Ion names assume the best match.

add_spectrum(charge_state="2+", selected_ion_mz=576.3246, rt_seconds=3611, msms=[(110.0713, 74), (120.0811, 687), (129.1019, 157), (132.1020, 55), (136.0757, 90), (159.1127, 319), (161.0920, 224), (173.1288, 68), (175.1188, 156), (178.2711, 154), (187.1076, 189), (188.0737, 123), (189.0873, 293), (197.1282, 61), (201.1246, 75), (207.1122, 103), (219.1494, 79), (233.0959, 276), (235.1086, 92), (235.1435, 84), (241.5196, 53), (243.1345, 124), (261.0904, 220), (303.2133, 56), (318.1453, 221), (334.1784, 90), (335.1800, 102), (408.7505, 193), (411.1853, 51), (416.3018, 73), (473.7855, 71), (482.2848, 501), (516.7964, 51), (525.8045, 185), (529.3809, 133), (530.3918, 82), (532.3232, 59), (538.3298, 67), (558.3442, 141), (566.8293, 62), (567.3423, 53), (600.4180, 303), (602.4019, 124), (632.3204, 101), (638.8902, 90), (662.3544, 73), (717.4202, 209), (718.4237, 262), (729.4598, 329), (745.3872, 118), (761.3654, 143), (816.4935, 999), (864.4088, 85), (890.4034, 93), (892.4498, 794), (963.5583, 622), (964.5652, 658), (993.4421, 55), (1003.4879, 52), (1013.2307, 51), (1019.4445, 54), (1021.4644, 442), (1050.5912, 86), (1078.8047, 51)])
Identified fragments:
m/z 175.1188: y1
m/z 303.2133: y2
m/z 416.3018: y3
m/z 529.3809: y4
m/z 600.4180: y5
m/z 729.4598: y6
m/z 816.4935: y7
m/z 408.7505: y7++
m/z 963.5583: y8
m/z 482.2848: y8++
m/z 1050.5912: y9
m/z 525.8045: y9++
m/z 189.0873: b2
m/z 516.7964: y9-H2O++
m/z 318.1453: b3-H2O
m/z 161.0920: a2
m/z 207.1122: int. SF-CO
m/z 235.1086: int. SF
m/z 120.0811: imm F
m/z 964.5652: y8 isotope
Assignment: TSFSEALLKR
Estimated confidence: 99%
Elemental formula: C51H86N14O16; Theoretical neutral mass: 1150.6346 Da; Precursor mass error: +0.0 ppm; Intensity explained: 51%; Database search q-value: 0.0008; Species: Homo sapiens; Stretches of unproven order: none

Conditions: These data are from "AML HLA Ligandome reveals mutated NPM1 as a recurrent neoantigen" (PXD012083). The sample comes from Homo sapiens. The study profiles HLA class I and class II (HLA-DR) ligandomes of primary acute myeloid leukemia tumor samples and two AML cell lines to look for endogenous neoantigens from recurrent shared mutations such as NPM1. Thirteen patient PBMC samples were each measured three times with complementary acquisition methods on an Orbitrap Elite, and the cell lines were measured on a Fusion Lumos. Conditions of this sample: clinical group: acute myeloid leukemia; extract: HLA-bound peptides (immunoprecipitation). The spectra come from peptides that were not subjected to protease digestion. Dissociation method: HCD.